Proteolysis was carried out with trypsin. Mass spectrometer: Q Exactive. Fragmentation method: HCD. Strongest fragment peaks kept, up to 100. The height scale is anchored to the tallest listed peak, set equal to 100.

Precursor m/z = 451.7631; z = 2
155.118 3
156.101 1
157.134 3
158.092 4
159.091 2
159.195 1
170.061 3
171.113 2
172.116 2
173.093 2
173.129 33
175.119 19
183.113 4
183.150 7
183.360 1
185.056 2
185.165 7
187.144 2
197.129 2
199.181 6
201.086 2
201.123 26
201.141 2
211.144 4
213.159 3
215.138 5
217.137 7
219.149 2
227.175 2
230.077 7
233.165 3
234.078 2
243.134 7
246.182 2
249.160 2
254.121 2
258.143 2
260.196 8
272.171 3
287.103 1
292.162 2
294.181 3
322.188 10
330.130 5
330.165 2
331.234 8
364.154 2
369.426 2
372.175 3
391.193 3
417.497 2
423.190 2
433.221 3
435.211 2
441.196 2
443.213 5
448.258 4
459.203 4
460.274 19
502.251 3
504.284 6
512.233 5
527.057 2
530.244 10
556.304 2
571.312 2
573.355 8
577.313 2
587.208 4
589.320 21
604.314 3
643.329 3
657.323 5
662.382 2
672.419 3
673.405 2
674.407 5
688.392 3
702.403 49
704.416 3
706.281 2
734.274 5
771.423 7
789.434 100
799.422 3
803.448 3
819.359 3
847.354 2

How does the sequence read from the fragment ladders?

Precursor m/z 451.7631, charge 2+, neutral mass 901.512 Da.

y series from the C-terminal end, starting value H2O + H+ (19.018):
y2 260.196: +241.178 = tentatively K + L/I, order unknown
y3 331.234: +71.038 = A
y4 460.274: +129.040 = E
y5 589.320: +129.046 = E
y6 702.403: +113.083 = L/I
y7 789.434: +87.031 = S
From the last y ion to the whole peptide (MH+): 113.08 = L/I

Reading from the N-terminal end, the b series starts at a proton (1.007):
b2 201.123: +200.116 = tentatively L/I + S, or T + V, order unknown
b 643.329: +442.206 = a gap, left open
Whole peptide (MH+, less water) minus the last b ion: 241.18 = tentatively K + L/I, order unknown

What the steps support is LSLEEA<gap 241.178>; they leave the rest open. L is written for L/I.

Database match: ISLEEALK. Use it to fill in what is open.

LK accounts for the 241.178 gap (calc. 241.179).
Its calculated mass is 901.512 Da, and the precursor gives 901.512.

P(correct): 99%
Peak identities:
| m/z | ion |
|---|---|
| 173.093 | int EA-CO |
| 173.129 | a2 |
| 183.113 | b2-H2O |
| 201.086 | int EA |
| 201.123 | b2 |
| 215.138 | int LE-CO |
| 243.134 | int LE |
| 260.196 | y2 |
| 330.130 | int EEA |
| 330.165 | int SLE |
| 331.234 | y3 |
| 372.175 | int LEE |
| 443.213 | int LEEA |
| 460.274 | y4 |
| 571.312 | y5-H2O |
| 589.320 | y5 |
| 643.329 | b6 |
| 702.403 | y6 |
| 771.423 | y7-H2O |
| 789.434 | y7 |